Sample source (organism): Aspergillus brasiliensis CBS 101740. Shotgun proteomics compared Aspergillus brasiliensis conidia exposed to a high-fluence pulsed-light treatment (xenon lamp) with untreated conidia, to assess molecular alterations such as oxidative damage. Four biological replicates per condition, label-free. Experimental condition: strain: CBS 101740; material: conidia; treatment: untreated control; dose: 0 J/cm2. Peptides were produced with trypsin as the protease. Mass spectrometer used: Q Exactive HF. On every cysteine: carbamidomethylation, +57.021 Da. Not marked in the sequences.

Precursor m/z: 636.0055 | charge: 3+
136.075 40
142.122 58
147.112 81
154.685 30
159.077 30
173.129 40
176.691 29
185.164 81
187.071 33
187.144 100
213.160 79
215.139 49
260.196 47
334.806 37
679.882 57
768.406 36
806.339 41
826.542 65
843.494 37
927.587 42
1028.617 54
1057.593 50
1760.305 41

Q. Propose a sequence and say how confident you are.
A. LTGEM(+15.99)SGWTTPKDIILK - 99%

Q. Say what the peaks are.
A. 147.112 = y1; 159.077 = int(TG); 187.071 = int(GE); 187.144 = y3++; 215.139 = b2; 260.196 = y2; 679.882 = y12++; 826.542 = y7; 927.587 = y8; 1028.617 = y9

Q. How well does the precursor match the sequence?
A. Computed m/z 636.0045, giving +1.5 ppm error.